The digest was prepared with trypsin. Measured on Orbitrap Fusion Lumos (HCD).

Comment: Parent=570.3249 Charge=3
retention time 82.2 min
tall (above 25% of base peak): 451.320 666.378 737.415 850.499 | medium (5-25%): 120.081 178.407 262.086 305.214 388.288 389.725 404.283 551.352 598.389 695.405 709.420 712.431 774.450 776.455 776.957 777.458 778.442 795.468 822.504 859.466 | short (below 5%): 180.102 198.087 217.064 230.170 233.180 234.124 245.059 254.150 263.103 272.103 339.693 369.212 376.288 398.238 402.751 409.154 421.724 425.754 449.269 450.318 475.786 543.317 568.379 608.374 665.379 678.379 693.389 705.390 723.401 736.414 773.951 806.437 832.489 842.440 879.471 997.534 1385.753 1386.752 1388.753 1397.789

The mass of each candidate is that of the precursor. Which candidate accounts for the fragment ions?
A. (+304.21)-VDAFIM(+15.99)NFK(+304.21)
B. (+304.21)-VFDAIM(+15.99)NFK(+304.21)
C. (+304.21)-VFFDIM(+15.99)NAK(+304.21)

B, namely (+304.21)-VFDAIM(+15.99)NFK(+304.21). Looking at matched b and y ions, we get 8 for A, 10 for B and 3 for C.

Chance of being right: 99%
Identified fragments: b4 at 737.415, b3 at 666.378, y1 at 451.320, b5 at 850.499, y2 at 598.389, y3 at 712.431, b1 at 404.283, y4-CH4SO at 795.468, internal M(+15.99)N at 262.086, y3-NH3 at 695.405, Imm-F at 120.081, cleaved tag at 305.214, b2 at 551.352, a4 at 709.420, a5 at 822.504, y4 at 859.466, y4-NH3++ at 421.724, y4-NH3 at 842.440, a1 at 376.288, internal FD at 263.103, b6 at 997.534, internal M(+15.99)NF at 409.154, b5-H2O at 832.489